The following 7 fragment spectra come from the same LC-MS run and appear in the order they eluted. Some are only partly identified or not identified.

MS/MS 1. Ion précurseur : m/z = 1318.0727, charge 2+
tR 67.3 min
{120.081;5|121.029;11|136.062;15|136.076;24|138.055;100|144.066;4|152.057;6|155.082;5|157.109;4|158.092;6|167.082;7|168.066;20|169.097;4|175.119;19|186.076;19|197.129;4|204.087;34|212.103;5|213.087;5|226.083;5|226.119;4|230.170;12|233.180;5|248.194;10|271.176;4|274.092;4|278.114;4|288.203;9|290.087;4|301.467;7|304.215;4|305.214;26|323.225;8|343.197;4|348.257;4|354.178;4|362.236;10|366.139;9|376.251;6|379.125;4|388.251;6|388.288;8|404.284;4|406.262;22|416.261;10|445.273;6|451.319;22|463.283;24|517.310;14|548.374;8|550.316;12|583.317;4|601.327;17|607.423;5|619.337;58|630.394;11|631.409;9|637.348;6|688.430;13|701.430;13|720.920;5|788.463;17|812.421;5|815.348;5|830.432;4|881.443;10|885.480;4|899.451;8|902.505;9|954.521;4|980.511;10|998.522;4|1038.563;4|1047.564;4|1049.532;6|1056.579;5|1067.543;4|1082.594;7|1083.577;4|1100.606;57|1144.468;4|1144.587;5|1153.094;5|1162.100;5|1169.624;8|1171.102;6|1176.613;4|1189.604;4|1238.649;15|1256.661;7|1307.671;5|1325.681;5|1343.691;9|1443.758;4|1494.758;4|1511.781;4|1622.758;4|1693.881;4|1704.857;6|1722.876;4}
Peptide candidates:
  (tmtpro)-TGSS(ph)PNS(ph)VSSS(ph)PTNSAITQLR (0.90)
Modifications: a TMTpro tag on the N-terminus, phosphorylation on S4, phosphorylation on S7 and phosphorylation on S11
Mass error: +0.3 ppm
From protein: Zinc finger E-box-binding homeobox 2 (Zeb2, Q9R0G7)
Peak assignments:
- 157.11: y1-H2O+
- 158.09: y1-NH3+
- 175.12: y1+
- 271.18: y2-NH3+
- 288.20: y2+
- 305.21: tag ion
- 343.20: int ITQ
- 406.26: b1+
- 416.26: y3+
- 445.27: b2-H2O+
- 463.28: b2+
- 517.31: y4+
- 550.32: b3+
- 619.34: b4-H3PO4+
- 630.39: y5+
- 701.43: y6+
- 788.46: y7+
- 830.43: b6-H3PO4+
- 885.48: y8-NH3+
- 902.51: y8+
- 1082.59: y10-H2O+
- 1083.58: y10-NH3+
- 1100.61: y10+
- 1169.62: y11-H3PO4+
- 1256.66: y12-H3PO4+
- 1343.69: y13-H3PO4+

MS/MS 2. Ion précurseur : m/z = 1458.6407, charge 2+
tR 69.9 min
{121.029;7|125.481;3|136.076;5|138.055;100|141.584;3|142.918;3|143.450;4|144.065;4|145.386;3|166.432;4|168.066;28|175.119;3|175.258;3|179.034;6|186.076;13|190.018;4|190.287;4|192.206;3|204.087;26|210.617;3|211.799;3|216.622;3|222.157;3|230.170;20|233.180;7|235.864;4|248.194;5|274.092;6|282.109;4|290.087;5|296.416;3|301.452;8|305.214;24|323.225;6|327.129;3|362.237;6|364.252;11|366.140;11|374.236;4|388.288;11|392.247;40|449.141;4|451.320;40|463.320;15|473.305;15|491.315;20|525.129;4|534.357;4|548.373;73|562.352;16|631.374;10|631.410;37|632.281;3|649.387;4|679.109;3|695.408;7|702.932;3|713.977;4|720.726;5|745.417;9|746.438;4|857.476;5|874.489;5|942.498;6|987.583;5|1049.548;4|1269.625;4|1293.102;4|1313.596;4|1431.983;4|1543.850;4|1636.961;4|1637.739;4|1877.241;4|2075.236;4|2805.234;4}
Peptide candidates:
  (tmtpro)-SVASNQS(ph)EMEYSS(ph)LQDM(ox)PK(tmtpro) isolated at M+1 (0.30)
  (tmtpro)-SVASNQS(ph)EMEYS(ph)SLQDM(ox)PK(tmtpro) isolated at M+1 (0.25)
  (tmtpro)-SVASNQSEMEYS(ph)S(ph)LQDM(ox)PK(tmtpro) isolated at M+1 (0.10)
  (tmtpro)-SVAS(ph)NQSEMEYSS(ph)LQDM(ox)PK(tmtpro) isolated at M+1 (0.05)
Localization is not certain.
Peak assignments under the best match:
- 136.08: immonium Y
- 305.21: tag ion
- 364.25: a1+
- 392.25: b1+
- 451.32: y1+
- 463.32: a2+
- 473.31: b2-H2O+
- 491.32: b2+
- 534.36: a3+
- 548.37: y2+
- 562.35: b3+
- 631.37: b4-H2O+
- 631.41: y3-CH4SO+
- 649.39: b4+
- 695.41: y3+
- 745.42: b5-H2O+
- 746.44: y4-CH4SO+
- 874.49: y5-CH4SO+
- 987.58: y6-CH4SO+

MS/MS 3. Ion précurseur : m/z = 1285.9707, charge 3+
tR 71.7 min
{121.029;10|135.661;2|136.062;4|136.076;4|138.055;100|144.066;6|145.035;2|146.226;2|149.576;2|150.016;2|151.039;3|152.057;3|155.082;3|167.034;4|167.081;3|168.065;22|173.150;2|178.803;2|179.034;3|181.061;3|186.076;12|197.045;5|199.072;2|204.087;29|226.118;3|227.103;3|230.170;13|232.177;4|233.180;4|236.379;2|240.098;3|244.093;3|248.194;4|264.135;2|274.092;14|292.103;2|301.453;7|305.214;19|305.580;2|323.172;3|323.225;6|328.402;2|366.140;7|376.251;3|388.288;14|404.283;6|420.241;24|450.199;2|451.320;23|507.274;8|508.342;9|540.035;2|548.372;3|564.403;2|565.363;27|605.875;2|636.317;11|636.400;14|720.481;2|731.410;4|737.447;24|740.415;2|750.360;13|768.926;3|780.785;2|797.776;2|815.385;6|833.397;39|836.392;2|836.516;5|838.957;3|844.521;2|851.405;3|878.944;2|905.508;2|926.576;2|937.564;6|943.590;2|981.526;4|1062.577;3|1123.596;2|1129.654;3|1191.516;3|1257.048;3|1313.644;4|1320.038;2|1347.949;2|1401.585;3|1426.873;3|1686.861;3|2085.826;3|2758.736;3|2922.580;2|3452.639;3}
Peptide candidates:
  (tmtpro)-DSENTPVK(tmtpro)GGT(ph)VADLDEQDEEAVTTGGK(tmtpro) isolated at M+1 (0.80)
  (tmtpro)-DSENTPVK(tmtpro)GGT(ph)VADLDEQ(deam)DEEAVTTGGK(tmtpro) (0.10)
The 1 Da shift has two readings: isotope or deamidation.
From protein: SWI/SNF complex subunit SMARCC1 (Smarcc1, P97496)
Peak assignments under the best match:
- 305.21: tag ion
- 420.24: b1+
- 451.32: y1+
- 507.27: b2+
- 508.34: y2+
- 565.36: y3+
- 636.32: b3+
- 731.41: b8-H2O++
- 740.42: b8++
- 750.36: b4+
- 768.93: b9++
- 833.40: b5-H2O+
- 838.96: b11-H3PO4++
- 851.41: b5+
- 878.94: b11-H2O++
- 937.56: y7+
- 981.53: b14-H3PO4++

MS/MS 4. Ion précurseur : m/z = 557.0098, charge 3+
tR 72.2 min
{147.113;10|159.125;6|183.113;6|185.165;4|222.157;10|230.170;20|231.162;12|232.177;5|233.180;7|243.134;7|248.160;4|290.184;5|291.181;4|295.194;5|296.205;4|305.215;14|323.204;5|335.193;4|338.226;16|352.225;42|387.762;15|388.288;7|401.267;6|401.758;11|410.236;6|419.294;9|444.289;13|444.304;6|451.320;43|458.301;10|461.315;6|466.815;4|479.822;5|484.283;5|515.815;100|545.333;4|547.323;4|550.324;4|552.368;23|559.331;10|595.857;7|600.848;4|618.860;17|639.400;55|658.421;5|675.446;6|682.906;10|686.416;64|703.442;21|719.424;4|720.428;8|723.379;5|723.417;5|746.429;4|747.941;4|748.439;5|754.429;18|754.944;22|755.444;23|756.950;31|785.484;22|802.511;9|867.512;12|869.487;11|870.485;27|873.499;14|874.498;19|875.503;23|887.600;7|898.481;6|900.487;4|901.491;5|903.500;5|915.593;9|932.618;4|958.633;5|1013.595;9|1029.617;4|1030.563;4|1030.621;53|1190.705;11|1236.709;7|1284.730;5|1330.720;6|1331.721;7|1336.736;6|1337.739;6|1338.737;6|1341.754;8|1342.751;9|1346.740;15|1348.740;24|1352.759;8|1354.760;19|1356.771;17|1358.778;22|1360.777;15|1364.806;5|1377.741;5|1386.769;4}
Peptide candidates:
  (tmtpro)-RIN(deam)VELSTK(tmtpro) (0.85)
Modifications: a TMTpro tag on the N-terminus, deamidation on N3 and a TMTpro tag on K9
Mass error: +0.5 ppm
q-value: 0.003
Peak assignments:
- 231.16: b1++
- 305.22: tag ion
- 451.32: y1+
- 461.32: b1+
- 515.82: b6++
- 550.32: b7-H2O++
- 552.37: y2+
- 559.33: b7++
- 595.86: y8-H2O++
- 600.85: b8-H2O++
- 639.40: y3+
- 1013.60: b6-NH3+
- 1030.62: b6+
- 1190.71: y8-H2O+

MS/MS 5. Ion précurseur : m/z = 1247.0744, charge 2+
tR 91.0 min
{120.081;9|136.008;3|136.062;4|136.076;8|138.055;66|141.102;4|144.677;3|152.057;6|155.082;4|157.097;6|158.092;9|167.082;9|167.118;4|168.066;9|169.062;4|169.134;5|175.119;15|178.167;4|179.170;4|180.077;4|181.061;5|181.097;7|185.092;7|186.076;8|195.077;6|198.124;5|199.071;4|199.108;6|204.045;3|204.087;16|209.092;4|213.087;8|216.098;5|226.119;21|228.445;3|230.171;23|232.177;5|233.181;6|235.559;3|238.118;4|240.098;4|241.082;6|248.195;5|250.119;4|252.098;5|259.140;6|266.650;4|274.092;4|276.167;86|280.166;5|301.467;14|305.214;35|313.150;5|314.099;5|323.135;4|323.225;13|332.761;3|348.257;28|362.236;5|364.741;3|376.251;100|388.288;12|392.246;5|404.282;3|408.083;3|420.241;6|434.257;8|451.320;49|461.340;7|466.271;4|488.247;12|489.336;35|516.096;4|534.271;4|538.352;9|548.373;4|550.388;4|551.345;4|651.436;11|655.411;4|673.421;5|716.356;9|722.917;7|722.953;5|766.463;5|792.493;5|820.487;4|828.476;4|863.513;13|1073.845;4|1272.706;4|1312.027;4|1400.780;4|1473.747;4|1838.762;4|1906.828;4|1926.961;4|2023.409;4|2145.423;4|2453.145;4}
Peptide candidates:
  (tmtpro)-ALPSFPTS(ph)EC(cam)VSDVEPDTR isolated at M+2 (0.35)
  (tmtpro)-ALPSFPTSEC(cam)VS(ph)DVEPDTR isolated at M+2 (0.30)
  (tmtpro)-ALPSFPT(ph)SEC(cam)VSDVEPDTR isolated at M+2 (0.25)
Localization is not certain.
From protein: ATP-dependent RNA helicase DDX54 (Ddx54, Q8K4L0)
Peak assignments under the best match:
- 120.08: immonium F
- 158.09: y1-NH3+
- 175.12: y1+
- 259.14: y2-NH3+
- 276.17: y2+
- 305.21: tag ion
- 348.26: a1+
- 376.25: b1+
- 461.34: a2+
- 488.25: y4+
- 489.34: b2+
- 655.41: b4-H2O+
- 673.42: b4+
- 716.36: y6+
- 792.49: a5+
- 820.49: b5+

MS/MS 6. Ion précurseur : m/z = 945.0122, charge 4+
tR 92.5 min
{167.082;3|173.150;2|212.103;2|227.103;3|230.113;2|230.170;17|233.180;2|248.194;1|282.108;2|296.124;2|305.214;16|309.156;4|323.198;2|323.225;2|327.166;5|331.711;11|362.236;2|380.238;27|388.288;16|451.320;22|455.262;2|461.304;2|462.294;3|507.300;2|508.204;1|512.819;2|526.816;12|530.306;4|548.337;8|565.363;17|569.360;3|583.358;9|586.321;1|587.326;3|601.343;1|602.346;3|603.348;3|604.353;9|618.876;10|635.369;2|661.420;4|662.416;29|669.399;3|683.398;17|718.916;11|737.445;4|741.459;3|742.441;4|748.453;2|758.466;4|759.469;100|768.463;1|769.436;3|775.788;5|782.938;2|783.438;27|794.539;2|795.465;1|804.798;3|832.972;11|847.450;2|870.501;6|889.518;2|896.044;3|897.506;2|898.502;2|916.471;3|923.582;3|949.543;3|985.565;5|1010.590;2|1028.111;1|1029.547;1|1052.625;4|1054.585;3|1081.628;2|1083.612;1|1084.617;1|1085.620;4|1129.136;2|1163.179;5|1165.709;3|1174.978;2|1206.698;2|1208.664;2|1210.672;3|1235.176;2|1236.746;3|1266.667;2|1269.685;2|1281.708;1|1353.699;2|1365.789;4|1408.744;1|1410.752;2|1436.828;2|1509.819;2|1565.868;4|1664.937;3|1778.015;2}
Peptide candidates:
  (tmtpro)-GK(tmtpro)EELAEAEVIK(tmtpro)DSPDS(ph)PEPPNK(tmtpro) isolated at M+1 (0.95)
Modifications: a TMTpro tag on the N-terminus, a TMTpro tag on K2, a TMTpro tag on K12, phosphorylation on S17 and a TMTpro tag on K23
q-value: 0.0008
From protein: Integrator complex subunit 13 (IntS13, Q8QZV7)
Peak assignments:
- 212.10: int PN
- 227.10: int PE
- 305.21: tag ion
- 309.16: int PPN
- 323.20: y3-NH3++
- 331.71: y3++
- 362.24: b1+
- 380.24: y4++
- 451.32: y1+
- 462.29: b3++
- 526.82: b4++
- 548.34: y2-NH3+
- 565.36: y2+
- 583.36: b5++
- 618.88: b6++
- 635.37: int K(tmtpro)DS
- 661.42: int IK(tmtpro)D
- 662.42: y3+
- 683.40: b7++
- 718.92: b8++
- 737.45: b12+++
- 741.46: y4-H2O+
- 742.44: y4-NH3+
- 748.45: int IK(tmtpro)DS
- 759.47: y4+
- 775.79: b13+++
- 783.44: b9++
- 794.54: b2+
- 804.80: b14+++
- 832.97: b10++
- 870.50: y5-H2O+
- 889.52: b11++
- 923.58: b3+
- 985.57: y6+
- 1052.63: b4+
- 1054.59: y7-H3PO4+
- 1163.18: b13++
- 1165.71: b5+
- 1206.70: b14++
- 1236.75: b6+
- 1266.67: y9-H3PO4+
- 1353.70: y10-H3PO4+
- 1365.79: b7+
- 1436.83: b8+
- 1565.87: b9+
- 1664.94: b10+
- 1778.02: b11+

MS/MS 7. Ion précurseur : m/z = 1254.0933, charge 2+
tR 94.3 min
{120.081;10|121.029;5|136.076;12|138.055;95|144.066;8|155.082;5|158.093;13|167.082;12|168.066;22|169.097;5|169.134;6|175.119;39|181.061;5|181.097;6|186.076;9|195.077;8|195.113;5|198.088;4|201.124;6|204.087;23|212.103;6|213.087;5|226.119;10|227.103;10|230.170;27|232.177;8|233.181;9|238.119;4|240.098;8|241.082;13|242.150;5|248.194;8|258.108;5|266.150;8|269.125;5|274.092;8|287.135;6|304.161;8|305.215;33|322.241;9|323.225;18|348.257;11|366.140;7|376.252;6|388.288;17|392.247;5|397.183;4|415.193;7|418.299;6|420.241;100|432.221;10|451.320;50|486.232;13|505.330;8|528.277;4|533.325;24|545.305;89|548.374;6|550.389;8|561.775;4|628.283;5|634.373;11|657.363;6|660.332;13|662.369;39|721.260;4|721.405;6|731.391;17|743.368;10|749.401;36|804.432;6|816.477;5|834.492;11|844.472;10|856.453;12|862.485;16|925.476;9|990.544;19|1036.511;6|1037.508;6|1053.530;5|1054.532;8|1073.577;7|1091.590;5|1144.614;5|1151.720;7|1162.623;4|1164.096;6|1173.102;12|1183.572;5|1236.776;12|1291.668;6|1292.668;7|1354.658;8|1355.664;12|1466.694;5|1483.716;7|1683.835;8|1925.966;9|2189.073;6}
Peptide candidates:
  (tmtpro)-DLESLQTAEQS(ph)LM(ox)DLQER isolated at M+1 (0.99)
Modifications: a TMTpro tag on the N-terminus, phosphorylation on S11 and oxidation on M13
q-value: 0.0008
From protein: Stromal interaction molecule 2 (Stim2, P83093)
Peak assignments:
- 158.09: y1-NH3+
- 175.12: y1+
- 287.14: y2-NH3+
- 304.16: y2+
- 305.22: tag ion
- 392.25: a1+
- 415.19: y3-NH3+
- 420.24: b1+
- 432.22: y3+
- 505.33: a2+
- 528.28: y4-NH3+
- 533.33: b2+
- 545.31: y4+
- 634.37: a3+
- 660.33: y5+
- 662.37: b3+
- 721.41: a4+
- 731.39: b4-H2O+
- 743.37: y6-CH4SO+
- 749.40: b4+
- 834.49: a5+
- 844.47: b5-H2O+
- 856.45: y7-CH4SO+
- 862.49: b5+
- 990.54: b6+
- 1073.58: b7-H2O+
- 1091.59: b7+
- 1144.61: b8-H2O+
- 1162.62: b8+
- 1291.67: b9+
- 1292.67: b9+ iso1

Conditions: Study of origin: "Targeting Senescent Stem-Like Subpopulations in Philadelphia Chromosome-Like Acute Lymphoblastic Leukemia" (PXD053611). This sample is of Mus musculus origin. Sample conditions: run type: fraction series; material: leukemia cells from xenograft; health: CRLF2-rearranged Ph-like B-cell acute lymphoblastic leukemia; treatment: ruxolitinib in vivo; extract: TiO2 phosphopeptide enrichment; mixed channels: ruxolitinib 0, 3, 7, 28, 56 days in two xenograft models; fraction: 15. Enzyme: trypsin. The mass spectrometer used was Q Exactive HF, with HCD as the fragmentation method.